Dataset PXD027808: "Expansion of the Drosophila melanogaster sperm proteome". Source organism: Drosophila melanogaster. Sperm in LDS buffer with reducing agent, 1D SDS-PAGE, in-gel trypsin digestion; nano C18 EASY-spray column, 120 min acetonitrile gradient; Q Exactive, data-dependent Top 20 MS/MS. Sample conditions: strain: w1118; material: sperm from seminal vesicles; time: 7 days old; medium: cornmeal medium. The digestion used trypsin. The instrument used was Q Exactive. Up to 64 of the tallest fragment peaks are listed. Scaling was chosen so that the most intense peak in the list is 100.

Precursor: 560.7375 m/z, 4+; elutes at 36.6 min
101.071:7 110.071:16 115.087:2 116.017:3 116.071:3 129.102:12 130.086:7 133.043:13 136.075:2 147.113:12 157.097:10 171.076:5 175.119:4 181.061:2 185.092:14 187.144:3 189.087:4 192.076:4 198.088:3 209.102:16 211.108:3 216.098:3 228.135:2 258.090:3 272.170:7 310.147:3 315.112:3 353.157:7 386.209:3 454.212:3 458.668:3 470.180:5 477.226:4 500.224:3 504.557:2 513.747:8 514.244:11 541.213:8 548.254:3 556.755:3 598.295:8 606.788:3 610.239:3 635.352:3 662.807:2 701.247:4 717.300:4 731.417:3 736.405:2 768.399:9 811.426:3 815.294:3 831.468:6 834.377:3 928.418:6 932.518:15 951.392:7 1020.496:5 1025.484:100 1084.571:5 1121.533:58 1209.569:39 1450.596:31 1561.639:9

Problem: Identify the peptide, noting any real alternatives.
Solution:
1. AHTC(+57.02)AC(+57.02)NTDPSPC(+57.02)GLGHQEK, 0.99

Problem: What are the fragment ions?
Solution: 1025.484 y9 | 1209.569 y11 | 209.102 b2 | 110.071 immonium H | 185.092 internal PS | 133.043 immonium C(cam) | 129.102 y1-H2O | 147.113 y1 | 157.097 internal PS-CO | 768.399 y7 | 598.295 y5 | 541.213 b5 | 130.086 y1-NH3 | 101.071 immonium Q | 928.418 y8 | 470.180 b4 | 701.247 b6 | 386.209 y3-H2O | 556.755 y10^2 | 216.098 internal NT | 310.147 b3 | 315.112 internal PC(+57.02)G | 198.088 internal NT-H2O | 815.294 b7 | 458.668 b8^2 | 548.254 y10-NH3^2 | 258.090 internal PC(+57.02) | 228.135 internal GLG | 662.807 y12^2